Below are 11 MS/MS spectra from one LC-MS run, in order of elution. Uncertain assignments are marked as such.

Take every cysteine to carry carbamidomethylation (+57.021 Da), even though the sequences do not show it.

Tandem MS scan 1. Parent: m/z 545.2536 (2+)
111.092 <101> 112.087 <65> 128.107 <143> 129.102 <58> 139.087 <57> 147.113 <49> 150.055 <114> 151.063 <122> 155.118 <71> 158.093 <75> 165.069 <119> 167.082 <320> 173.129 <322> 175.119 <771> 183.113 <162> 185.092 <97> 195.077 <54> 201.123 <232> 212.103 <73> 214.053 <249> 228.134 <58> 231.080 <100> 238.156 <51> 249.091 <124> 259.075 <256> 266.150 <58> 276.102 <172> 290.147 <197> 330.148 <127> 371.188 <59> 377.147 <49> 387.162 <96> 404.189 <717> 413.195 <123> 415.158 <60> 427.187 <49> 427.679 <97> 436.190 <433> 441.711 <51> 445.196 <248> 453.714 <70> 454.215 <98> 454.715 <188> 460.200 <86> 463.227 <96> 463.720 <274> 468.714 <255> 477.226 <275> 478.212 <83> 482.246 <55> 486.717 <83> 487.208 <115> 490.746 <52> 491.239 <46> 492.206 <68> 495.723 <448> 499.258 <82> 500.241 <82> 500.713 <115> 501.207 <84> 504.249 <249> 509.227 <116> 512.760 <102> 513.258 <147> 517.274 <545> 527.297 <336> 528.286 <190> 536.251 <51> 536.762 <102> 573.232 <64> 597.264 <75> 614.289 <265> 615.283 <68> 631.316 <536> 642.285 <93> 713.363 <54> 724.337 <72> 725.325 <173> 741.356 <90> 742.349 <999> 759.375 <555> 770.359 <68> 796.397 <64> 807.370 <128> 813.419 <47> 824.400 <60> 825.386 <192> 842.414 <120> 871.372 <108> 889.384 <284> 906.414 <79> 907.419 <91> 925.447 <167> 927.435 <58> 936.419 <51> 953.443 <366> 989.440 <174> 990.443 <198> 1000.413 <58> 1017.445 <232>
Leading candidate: none found

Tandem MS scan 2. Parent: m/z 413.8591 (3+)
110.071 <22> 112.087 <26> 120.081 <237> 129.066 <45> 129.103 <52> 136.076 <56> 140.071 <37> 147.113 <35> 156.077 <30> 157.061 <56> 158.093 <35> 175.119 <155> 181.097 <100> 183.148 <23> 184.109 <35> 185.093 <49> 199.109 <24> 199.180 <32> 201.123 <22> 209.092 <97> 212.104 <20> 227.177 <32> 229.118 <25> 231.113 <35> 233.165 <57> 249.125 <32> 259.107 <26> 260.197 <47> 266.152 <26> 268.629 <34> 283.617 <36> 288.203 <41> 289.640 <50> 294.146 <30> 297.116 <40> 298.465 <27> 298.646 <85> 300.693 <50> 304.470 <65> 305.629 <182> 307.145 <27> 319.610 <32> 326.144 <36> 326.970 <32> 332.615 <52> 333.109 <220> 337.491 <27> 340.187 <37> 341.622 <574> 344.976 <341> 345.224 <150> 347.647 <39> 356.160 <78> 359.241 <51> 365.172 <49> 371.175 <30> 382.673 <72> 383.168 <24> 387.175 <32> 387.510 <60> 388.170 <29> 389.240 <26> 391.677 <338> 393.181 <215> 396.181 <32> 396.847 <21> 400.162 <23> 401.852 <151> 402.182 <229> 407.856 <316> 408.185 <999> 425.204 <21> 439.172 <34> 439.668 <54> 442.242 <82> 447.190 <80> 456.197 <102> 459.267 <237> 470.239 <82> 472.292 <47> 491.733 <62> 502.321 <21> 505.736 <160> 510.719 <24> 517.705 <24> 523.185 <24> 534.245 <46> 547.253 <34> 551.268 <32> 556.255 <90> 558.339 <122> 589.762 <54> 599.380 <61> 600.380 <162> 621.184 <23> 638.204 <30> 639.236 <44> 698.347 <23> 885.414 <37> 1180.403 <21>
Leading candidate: QTVEADVNGLR and a calcium ion in place of two protons (+37.947 Da), position not fixed by the fragments (confidence 90%)
Organism: Homo sapiens
Ions assigned: [(112.09, "R-NH3 immonium"), (158.09, "y1-NH3"), (175.12, "y1"), (212.10, "b2-H2O"), (288.20, "y2"), (304.47, "y8+++"), (337.49, "y9+++"), (345.22, "y3"), (347.65, "y6-NH3++"), (356.16, "y6++"), (371.18, "y10+++"), (382.67, "y7-H2O++"), (383.17, "y7-NH3++"), (391.68, "y7++"), (407.86, "parent-H2O+++"), (408.19, "parent-NH3+++"), (442.24, "y4-NH3"), (447.19, "y8-H2O++"), (456.20, "y8++"), (459.27, "y4"), (505.74, "y9++"), (547.25, "y10-H2O++"), (556.26, "y10++"), (558.34, "y5")]

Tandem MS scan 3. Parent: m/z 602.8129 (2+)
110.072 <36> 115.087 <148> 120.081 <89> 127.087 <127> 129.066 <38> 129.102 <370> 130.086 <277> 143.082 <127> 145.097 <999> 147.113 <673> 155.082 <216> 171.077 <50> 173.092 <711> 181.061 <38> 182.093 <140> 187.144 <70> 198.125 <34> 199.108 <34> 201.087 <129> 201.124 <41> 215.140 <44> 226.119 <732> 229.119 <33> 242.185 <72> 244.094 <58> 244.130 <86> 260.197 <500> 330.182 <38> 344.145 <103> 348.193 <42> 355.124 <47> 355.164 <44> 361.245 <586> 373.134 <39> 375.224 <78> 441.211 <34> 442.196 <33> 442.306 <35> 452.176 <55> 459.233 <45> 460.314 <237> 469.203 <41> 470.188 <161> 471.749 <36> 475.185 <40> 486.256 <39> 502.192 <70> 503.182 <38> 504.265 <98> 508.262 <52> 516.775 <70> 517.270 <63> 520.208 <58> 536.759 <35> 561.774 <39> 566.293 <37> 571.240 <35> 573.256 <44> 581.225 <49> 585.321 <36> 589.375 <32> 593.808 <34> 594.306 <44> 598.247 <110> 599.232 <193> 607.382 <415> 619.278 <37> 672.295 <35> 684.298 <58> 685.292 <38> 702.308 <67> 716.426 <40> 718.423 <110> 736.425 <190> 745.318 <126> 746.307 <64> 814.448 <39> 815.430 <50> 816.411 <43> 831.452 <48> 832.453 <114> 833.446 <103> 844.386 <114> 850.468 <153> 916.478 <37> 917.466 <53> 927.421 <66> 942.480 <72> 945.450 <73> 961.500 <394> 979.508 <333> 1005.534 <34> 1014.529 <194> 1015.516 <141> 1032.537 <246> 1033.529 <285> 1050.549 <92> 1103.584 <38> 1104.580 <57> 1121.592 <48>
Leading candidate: TAAE[-18.0106]NEFVTLK (confidence 70%); else anything else (confidence 30%)
Ions assigned: [(115.09, "internal AA-CO"), (120.08, "F immonium"), (129.10, "y1-H2O"), (130.09, "y1-NH3"), (143.08, "internal AA"), (145.10, "a2"), (147.11, "y1"), (155.08, "b2-H2O"), (173.09, "b2"), (187.14, "internal TL-CO"), (201.12, "internal VT"), (215.14, "internal TL"), (226.12, "b3-H2O"), (242.19, "y2-H2O"), (244.09, "internal NE"), (244.13, "b3"), (260.20, "y2"), (330.18, "internal FVT-H2O"), (348.19, "internal FVT"), (355.12, "internal E[-18.0106]NE"), (355.16, "b4"), (361.25, "y3"), (441.21, "a5"), (442.31, "y4-H2O"), (452.18, "b5-NH3"), (460.31, "y4"), (469.20, "b5"), (502.19, "internal E[-18.0106]NEF"), (508.26, "y9-NH3++"), (516.78, "y9++"), (581.23, "b6-NH3"), (589.38, "y5-H2O"), (593.81, "parent-H2O++"), (594.31, "parent-NH3++"), (598.25, "b6"), (607.38, "y5"), (736.43, "y6"), (745.32, "b7"), (832.45, "y7-H2O"), (833.45, "y7-NH3"), (844.39, "b8"), (850.47, "y7"), (927.42, "b9-H2O"), (961.50, "y8"), (1014.53, "y9-H2O"), (1015.52, "y9-NH3"), (1032.54, "y9"), (1103.58, "y10")]

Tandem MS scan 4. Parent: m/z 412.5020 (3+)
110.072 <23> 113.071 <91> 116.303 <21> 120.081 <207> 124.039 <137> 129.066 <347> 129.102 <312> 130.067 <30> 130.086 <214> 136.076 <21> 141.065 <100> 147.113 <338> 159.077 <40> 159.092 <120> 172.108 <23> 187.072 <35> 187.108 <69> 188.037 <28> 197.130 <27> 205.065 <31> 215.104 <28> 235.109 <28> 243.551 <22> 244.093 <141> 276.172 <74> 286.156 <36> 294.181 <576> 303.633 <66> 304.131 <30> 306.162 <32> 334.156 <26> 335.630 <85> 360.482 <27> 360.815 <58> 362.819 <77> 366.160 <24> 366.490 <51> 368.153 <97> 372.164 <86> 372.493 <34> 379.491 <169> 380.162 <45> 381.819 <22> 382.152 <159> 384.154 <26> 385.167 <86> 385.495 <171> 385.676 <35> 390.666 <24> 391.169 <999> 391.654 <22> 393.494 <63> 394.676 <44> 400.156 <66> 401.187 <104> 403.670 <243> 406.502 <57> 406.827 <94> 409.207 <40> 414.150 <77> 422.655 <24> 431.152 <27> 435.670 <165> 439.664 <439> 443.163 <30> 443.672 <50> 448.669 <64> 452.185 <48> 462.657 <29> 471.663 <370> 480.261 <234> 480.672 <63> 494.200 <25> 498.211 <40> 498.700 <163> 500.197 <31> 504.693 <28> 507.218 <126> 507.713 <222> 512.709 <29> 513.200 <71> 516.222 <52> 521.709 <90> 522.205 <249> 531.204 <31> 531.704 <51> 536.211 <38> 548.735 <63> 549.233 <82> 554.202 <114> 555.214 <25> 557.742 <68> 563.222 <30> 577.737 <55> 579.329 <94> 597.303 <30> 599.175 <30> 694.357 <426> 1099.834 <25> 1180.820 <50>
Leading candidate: GM[+15.9949]QDLVEDFK with a calcium ion in place of two protons (+37.947 Da) (unlocalised) (confidence 90%)
Organism: Homo sapiens
Ions assigned: [(120.08, "F immonium"), (129.10, "y1-H2O"), (130.09, "y1-NH3"), (141.07, "b2-CH4SO"), (147.11, "y1"), (205.07, "b2"), (276.17, "y2-H2O"), (294.18, "y2"), (391.17, "parent-CH4SO+++"), (393.49, "y9+++"), (406.50, "parent-H2O+++"), (406.83, "parent-NH3+++"), (409.21, "y3"), (443.67, "y7-NH3++"), (452.19, "y7++"), (507.22, "y8-H2O++"), (507.71, "y8-NH3++"), (516.22, "y8++"), (599.18, "b5")]

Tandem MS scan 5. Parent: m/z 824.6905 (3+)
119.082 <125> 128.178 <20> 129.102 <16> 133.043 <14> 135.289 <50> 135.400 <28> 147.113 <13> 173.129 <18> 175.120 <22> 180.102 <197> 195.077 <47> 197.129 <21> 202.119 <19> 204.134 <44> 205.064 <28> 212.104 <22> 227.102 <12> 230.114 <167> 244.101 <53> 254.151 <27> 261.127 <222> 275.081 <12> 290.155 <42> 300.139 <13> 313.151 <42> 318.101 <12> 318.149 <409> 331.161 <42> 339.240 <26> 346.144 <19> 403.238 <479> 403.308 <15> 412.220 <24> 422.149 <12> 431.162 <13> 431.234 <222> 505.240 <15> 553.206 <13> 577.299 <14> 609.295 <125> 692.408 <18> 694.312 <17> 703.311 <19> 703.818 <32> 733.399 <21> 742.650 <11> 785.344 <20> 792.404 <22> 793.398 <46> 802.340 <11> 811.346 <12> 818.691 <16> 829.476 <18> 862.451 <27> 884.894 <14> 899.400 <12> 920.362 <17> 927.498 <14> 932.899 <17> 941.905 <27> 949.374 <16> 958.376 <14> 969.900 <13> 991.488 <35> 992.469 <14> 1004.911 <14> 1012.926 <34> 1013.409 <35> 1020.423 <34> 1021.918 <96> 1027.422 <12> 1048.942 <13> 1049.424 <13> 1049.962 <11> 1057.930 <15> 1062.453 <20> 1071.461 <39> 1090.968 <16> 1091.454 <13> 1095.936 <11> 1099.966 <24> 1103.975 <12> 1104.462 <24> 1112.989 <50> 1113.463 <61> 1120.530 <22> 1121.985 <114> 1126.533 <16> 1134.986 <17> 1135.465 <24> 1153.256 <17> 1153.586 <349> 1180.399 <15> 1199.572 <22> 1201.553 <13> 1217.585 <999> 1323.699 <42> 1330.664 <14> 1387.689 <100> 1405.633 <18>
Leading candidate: unidentified

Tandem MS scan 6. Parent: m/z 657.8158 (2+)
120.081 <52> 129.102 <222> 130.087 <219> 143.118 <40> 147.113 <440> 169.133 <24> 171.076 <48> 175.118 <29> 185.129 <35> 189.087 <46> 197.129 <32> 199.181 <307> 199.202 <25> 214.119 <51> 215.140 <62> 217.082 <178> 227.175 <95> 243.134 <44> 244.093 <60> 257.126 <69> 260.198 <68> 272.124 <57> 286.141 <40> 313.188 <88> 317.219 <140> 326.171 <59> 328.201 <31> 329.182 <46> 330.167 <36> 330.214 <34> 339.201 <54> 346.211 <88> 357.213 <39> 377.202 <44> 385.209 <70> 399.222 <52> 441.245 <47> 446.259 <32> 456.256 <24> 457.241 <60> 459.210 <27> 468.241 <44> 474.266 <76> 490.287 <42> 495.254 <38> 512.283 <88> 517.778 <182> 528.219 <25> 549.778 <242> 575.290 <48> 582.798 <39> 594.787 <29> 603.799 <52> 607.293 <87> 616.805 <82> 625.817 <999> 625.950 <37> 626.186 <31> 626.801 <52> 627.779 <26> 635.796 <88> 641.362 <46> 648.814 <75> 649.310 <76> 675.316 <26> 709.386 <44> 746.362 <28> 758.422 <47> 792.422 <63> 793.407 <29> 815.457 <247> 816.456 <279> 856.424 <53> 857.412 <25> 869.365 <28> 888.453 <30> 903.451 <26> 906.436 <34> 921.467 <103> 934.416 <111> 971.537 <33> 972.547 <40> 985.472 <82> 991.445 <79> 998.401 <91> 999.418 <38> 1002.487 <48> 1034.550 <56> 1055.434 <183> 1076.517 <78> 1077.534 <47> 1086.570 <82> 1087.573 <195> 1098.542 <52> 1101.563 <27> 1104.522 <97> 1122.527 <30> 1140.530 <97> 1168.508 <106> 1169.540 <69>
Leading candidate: TDLEM[+15.9949]QIEGLK + a sodium ion in place of a proton (+21.982 Da) (site open) (confidence 90%)
Ions assigned: [(129.10, "y1-H2O"), (130.09, "y1-NH3"), (147.11, "y1"), (189.09, "a2"), (217.08, "b2"), (260.20, "y2"), (317.22, "y3"), (330.17, "b3"), (459.21, "b4"), (468.24, "y4"), (517.78, "y9-CH4SO++"), (549.78, "y9++"), (575.29, "y10-CH4SO++"), (607.29, "y10++"), (625.82, "parent-CH4SO++"), (648.81, "parent-H2O++"), (649.31, "parent-NH3++"), (709.39, "y6"), (792.42, "y7-CH4SO"), (856.42, "y7"), (921.47, "y8-CH4SO"), (934.42, "b8-CH4SO"), (985.47, "y8"), (998.40, "b8"), (1034.55, "y9-CH4SO"), (1055.43, "b9"), (1098.54, "y9"), (1104.52, "b10-CH4SO"), (1140.53, "a10"), (1168.51, "b10")]

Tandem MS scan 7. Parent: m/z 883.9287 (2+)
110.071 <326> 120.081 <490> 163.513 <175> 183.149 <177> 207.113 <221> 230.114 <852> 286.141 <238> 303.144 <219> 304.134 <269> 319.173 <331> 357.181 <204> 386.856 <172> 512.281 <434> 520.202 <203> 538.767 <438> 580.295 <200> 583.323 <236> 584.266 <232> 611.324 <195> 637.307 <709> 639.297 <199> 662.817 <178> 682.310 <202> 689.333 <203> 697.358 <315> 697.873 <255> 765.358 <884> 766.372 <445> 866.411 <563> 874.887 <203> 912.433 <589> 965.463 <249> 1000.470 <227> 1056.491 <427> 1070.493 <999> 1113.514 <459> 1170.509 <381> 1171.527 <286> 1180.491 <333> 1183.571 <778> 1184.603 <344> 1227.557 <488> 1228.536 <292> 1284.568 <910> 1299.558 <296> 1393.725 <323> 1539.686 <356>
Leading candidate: GDSGGPLLCNNVAHGIVS (confidence 90%)
Matched intensity: 21%
Organism: Homo sapiens
Ions assigned: [(110.07, "H immonium"), (512.28, "y5"), (583.32, "y6"), (584.27, "b7"), (697.36, "b8"), (1070.49, "y10"), (1183.57, "y11"), (1393.73, "y13")]

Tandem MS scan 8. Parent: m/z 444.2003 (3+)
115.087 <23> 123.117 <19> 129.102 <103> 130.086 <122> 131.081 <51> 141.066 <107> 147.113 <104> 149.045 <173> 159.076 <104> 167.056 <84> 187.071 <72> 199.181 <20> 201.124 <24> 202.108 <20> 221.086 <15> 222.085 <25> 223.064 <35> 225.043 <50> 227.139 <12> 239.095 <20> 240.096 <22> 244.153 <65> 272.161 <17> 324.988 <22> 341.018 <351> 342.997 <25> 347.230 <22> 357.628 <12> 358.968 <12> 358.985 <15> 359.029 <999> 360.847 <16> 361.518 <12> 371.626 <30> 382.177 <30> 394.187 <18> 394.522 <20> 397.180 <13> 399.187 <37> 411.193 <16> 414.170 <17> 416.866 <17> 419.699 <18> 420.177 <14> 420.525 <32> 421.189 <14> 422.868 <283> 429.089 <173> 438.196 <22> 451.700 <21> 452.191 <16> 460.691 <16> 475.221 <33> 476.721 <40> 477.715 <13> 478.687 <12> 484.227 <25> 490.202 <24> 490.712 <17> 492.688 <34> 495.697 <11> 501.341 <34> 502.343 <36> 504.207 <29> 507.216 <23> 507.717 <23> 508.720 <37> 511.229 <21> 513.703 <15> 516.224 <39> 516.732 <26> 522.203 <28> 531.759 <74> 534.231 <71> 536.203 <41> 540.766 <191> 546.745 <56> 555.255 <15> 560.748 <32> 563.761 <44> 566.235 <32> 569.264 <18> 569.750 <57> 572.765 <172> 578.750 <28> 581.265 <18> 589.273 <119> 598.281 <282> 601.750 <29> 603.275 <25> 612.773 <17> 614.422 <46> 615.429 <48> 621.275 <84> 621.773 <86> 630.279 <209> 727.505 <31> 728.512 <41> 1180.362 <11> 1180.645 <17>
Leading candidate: ADLEM[+15.9949]QIESLK plus a calcium ion in place of two protons (+37.947 Da), site not determined (confidence 90%)
Organism: Homo sapiens
Ions assigned: [(129.10, "y1-H2O"), (130.09, "y1-NH3"), (147.11, "y1"), (159.08, "a2"), (187.07, "b2"), (272.16, "a3"), (347.23, "y3"), (382.18, "y9+++"), (420.53, "y10+++"), (422.87, "parent-CH4SO+++"), (438.20, "parent-H2O+++"), (451.70, "y7++"), (484.23, "y8-CH4SO++"), (507.22, "y8-H2O++"), (507.72, "y8-H2O++ isotope"), (516.22, "y8++"), (540.77, "y9-CH4SO++"), (563.76, "y9-H2O++"), (572.77, "y9++"), (598.28, "y10-CH4SO++"), (621.28, "y10-H2O++"), (621.77, "y10-H2O++ isotope"), (630.28, "y10++")]

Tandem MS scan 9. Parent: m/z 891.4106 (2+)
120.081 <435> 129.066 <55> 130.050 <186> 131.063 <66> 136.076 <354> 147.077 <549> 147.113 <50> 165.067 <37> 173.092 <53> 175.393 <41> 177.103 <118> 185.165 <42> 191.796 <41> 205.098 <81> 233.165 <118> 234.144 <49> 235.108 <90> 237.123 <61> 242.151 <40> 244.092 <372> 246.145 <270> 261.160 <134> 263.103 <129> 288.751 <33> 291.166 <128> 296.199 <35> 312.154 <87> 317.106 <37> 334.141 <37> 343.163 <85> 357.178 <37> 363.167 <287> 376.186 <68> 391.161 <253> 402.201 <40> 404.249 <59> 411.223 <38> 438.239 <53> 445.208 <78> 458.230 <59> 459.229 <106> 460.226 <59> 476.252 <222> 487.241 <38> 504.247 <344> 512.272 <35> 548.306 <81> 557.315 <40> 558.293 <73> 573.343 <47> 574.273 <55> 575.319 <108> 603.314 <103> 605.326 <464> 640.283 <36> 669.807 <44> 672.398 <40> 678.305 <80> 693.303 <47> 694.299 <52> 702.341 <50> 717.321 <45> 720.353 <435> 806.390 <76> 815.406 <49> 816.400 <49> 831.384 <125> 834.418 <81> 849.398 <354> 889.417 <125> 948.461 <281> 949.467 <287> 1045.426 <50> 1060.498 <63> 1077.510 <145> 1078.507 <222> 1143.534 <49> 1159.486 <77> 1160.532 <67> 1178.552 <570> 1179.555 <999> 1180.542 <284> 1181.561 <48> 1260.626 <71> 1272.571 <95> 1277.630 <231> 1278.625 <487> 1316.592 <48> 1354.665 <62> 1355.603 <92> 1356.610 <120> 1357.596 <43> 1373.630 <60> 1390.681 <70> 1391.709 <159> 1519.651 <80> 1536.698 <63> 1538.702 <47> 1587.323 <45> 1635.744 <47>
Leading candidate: GFFDPNTHENLTYVQ (confidence 98%)
Matched intensity: 32%
Organism: Homo sapiens
Ions assigned: [(120.08, "F immonium"), (129.07, "y1-H2O"), (130.05, "y1-NH3"), (136.08, "Y immonium"), (147.08, "y1"), (177.10, "a2"), (205.10, "b2"), (246.15, "y2"), (357.18, "internal ENL"), (458.23, "internal ENLT"), (605.33, "y5-H2O"), (678.31, "b12-H2O++"), (693.30, "internal PNTHEN"), (720.35, "y6-NH3"), (849.40, "y7-NH3"), (1045.43, "b9"), (1159.49, "b10"), (1272.57, "b11"), (1355.60, "b12-H2O"), (1356.61, "b12-NH3"), (1373.63, "b12"), (1519.65, "b13-NH3"), (1536.70, "b13"), (1635.74, "b14")]

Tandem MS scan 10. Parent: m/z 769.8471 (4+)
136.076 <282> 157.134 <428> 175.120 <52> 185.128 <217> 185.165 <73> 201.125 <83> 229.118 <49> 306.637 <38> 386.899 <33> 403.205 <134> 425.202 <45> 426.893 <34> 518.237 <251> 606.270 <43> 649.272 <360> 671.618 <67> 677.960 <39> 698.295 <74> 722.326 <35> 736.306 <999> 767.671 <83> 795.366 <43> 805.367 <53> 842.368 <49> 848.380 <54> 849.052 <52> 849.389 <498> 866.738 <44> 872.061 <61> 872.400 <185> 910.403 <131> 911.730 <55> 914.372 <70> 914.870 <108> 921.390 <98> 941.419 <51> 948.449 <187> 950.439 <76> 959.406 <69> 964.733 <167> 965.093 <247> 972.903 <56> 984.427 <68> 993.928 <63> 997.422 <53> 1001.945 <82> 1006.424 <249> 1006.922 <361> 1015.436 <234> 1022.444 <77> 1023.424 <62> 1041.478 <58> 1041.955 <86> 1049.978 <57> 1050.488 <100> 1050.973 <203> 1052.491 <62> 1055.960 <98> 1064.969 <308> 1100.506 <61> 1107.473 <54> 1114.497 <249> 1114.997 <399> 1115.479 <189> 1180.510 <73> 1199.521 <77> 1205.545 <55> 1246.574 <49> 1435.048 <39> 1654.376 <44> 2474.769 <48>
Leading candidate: ALYDAELSQMQTHISDTSVVLSMDNNR plus a calcium ion in place of two protons (+37.947 Da), site not determined (confidence 90%)
Ions assigned: [(136.08, "Y immonium"), (157.13, "a2"), (175.12, "y1"), (185.13, "b2"), (201.13, "internal LS"), (403.21, "y3"), (425.20, "y7++"), (518.24, "y4"), (649.27, "y5"), (736.31, "y6"), (767.67, "y20+++"), (805.37, "y21+++"), (848.38, "y22+++"), (849.39, "y7"), (872.06, "y23+++"), (872.40, "y23+++ isotope"), (910.40, "y24+++"), (921.39, "b16++"), (948.45, "y8"), (1006.42, "b18-H2O++"), (1006.92, "b18-NH3++"), (1015.44, "b18++"), (1055.96, "b19-H2O++"), (1064.97, "b19++"), (1107.47, "y19++"), (1114.50, "b20++"), (1115.00, "b20++ isotope"), (1205.55, "b22-H2O++")]

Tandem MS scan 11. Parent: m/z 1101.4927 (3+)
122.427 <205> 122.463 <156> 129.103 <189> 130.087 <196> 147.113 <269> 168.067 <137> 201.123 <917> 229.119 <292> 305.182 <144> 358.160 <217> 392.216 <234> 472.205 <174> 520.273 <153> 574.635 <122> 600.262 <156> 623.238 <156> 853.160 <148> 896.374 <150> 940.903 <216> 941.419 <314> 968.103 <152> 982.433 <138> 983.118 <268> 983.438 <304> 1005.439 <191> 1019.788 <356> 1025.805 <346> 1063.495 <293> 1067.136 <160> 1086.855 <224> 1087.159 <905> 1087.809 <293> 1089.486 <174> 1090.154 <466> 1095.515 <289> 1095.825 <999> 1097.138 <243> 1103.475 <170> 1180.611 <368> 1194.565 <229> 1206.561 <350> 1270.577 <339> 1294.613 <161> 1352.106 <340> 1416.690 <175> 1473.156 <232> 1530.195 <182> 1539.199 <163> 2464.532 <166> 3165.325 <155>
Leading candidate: DIENQYETQITQIEHEVSSSGQEVQSSAK and a calcium ion in place of two protons (+37.947 Da), position not fixed by the fragments (confidence 40%); else anything else (confidence 60%)
Ions assigned: [(129.10, "y1-H2O"), (130.09, "y1-NH3"), (147.11, "y1"), (201.12, "a2"), (229.12, "b2"), (305.18, "y3"), (358.16, "b3"), (392.22, "y4"), (472.21, "b4"), (520.27, "y5"), (600.26, "b5"), (940.90, "b15++"), (1095.83, "parent-NH3+++"), (1194.57, "y12"), (1270.58, "y23++"), (1352.11, "y24++"), (1473.16, "y26++")]

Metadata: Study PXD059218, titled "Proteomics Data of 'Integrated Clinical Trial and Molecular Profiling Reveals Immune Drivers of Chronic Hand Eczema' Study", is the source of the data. The sample originates from Homo sapiens. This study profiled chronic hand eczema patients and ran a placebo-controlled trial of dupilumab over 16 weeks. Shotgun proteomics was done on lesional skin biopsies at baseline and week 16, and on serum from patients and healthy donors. Recorded for this sample: material: skin. Proteins were proteolysed with trypsin. The peptide ions were fragmented by HCD; the mass spectrometer was Orbitrap Exploris 480.